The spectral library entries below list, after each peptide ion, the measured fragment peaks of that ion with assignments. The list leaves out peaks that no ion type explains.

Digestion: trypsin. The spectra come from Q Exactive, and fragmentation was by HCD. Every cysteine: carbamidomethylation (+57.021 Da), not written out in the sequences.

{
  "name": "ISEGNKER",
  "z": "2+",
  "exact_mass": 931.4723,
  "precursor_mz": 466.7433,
  "peak_list": [[410.201, 1.00, "y7^2+"], [86.097, 0.94, "Imm-L/I"], [819.394, 0.30, "y7"], [732.364, 0.26, "y6"], [603.321, 0.24, "y5"], [173.128, 0.23, "a2"], [201.123, 0.19, "b2"], [357.680, 0.15, "y6-18^2+"], [175.119, 0.14, "y1"], [366.684, 0.13, "y6^2+"], [457.736, 0.10, "precursor-18^2+"], [458.232, 0.10, "precursor-17^2+"], [302.164, 0.06, "y5^2+"], [401.196, 0.06, "y7-18^2+"], [102.055, 0.06, "Imm-E"], [183.113, 0.06, "b2-18"], [84.081, 0.06, "Imm-K-17"], [217.082, 0.02, "internal-SE"], [312.156, 0.02, "b3-18"], [84.045, 0.02, "Imm-E-18"], [432.256, 0.02, "y3"], [546.295, 0.02, "y4"], [189.087, 0.02, "internal-SE-28"], [199.071, 0.02, "internal-SE-18"], [758.367, 0.02, "b7"]]
}
Reliability: almost certain, 99%

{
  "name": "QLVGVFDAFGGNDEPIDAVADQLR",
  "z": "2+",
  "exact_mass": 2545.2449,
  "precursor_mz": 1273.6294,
  "peak_list": [[1570.748, 1.00, "y15 isotope"], [1097.594, 0.89, "y10"], [1569.747, 0.77, "y15"], [602.325, 0.70, "y5"], [772.430, 0.63, "y7"], [1717.816, 0.60, "y16 isotope"], [480.281, 0.54, "b5-17"], [416.261, 0.44, "y3"], [1788.855, 0.38, "y17 isotope"], [1716.817, 0.38, "y16"], [1903.879, 0.36, "y18 isotope"], [381.212, 0.35, "b4-17"], [887.458, 0.35, "y8"], [175.119, 0.32, "y1"], [1513.731, 0.31, "y14 isotope"], [1226.636, 0.29, "y11"], [242.149, 0.29, "b2"], [531.290, 0.26, "y4"], [341.218, 0.26, "b3"], [1512.724, 0.26, "y14"], [1787.850, 0.25, "y17"], [398.240, 0.24, "b4"], [701.394, 0.23, "y6"], [497.308, 0.21, "b5"], [1902.885, 0.20, "y18"], [1342.665, 0.20, "y12 isotope"], [813.417, 0.19, "b8-17"], [214.154, 0.18, "a2"], [1341.664, 0.17, "y12"], [1456.708, 0.15, "y13 isotope"], [1455.703, 0.15, "y13"], [288.202, 0.14, "y2"], [324.190, 0.14, "b3-17"], [627.353, 0.13, "b6-17"], [469.315, 0.13, "a5"], [741.394, 0.11, "b7-18"], [830.443, 0.11, "b8"], [300.155, 0.10, "internal-IDA"], [960.487, 0.10, "b9-17"], [419.193, 0.09, "internal-GVFD"], [759.404, 0.09, "b7"], [229.117, 0.08, "internal-ID"], [812.433, 0.08, "b8-18"], [1449.662, 0.08, "b14"], [1552.730, 0.08, "y15-17"]]
}
Reliability: almost certain, 99%

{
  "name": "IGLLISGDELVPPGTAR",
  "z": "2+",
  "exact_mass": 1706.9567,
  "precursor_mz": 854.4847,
  "peak_list": [[598.330, 1.00, "y6"], [1198.606, 0.43, "y12"], [284.197, 0.32, "b3"], [397.281, 0.25, "b4"], [1111.574, 0.17, "y11"], [1311.689, 0.15, "y13"], [369.286, 0.12, "a4"], [697.403, 0.11, "y7"], [175.119, 0.10, "y1"], [201.123, 0.08, "internal-IS"], [1054.549, 0.07, "y10"], [898.490, 0.06, "b9"], [482.369, 0.06, "a5"], [939.528, 0.06, "y9"], [810.490, 0.06, "y8"], [171.113, 0.05, "b2"], [1011.576, 0.05, "b10"], [510.364, 0.05, "b5"], [173.128, 0.05, "internal-IS-28"], [880.468, 0.05, "b9-18"], [143.118, 0.04, "a2"], [199.180, 0.04, "internal-LL-28"], [501.279, 0.04, "y5"], [227.175, 0.04, "internal-LL"], [1110.649, 0.03, "b11"]]
}
Reliability: almost certain, 99%

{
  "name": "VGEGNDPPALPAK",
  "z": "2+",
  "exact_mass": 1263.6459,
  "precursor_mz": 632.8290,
  "peak_list": [[693.429, 1.00, "y7"], [315.203, 0.60, "y3"], [157.097, 0.22, "b2"], [129.102, 0.21, "a2"], [428.286, 0.18, "y4"], [147.113, 0.17, "y1"], [187.071, 0.16, "internal-GE"], [572.229, 0.15, "b6"], [102.055, 0.14, "Imm-E"], [596.376, 0.13, "y6"], [979.523, 0.12, "y10"], [218.150, 0.12, "y2"], [286.140, 0.11, "b3"], [950.460, 0.10, "b10"], [244.093, 0.09, "internal-GEG"], [379.236, 0.09, "internal-PPAL"], [169.097, 0.09, "internal-PA"], [159.077, 0.09, "internal-GE-28"], [201.122, 0.08, "y2-17"], [298.173, 0.08, "y3-17"], [922.497, 0.07, "y9"]]
}
Reliability: almost certain, 99%

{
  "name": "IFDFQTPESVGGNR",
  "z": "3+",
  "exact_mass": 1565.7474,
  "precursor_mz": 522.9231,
  "peak_list": [[403.204, 1.00, "y4"], [120.081, 0.76, "Imm-F"], [589.305, 0.63, "y6"], [815.400, 0.57, "y8"], [408.203, 0.32, "y8^2+"], [175.119, 0.27, "y1"], [233.165, 0.25, "a2"], [502.273, 0.23, "y5"], [718.345, 0.21, "y7"], [376.187, 0.20, "b3"], [261.159, 0.15, "b2"], [734.354, 0.11, "b6-18"], [399.197, 0.10, "y8-18^2+"], [700.332, 0.10, "y7-18"], [651.313, 0.09, "b5"], [752.361, 0.09, "b6"], [314.134, 0.09, "internal-PES"], [296.123, 0.08, "internal-PES-18"], [377.180, 0.08, "internal-FQT"]]
}
Reliability: almost certain, 99%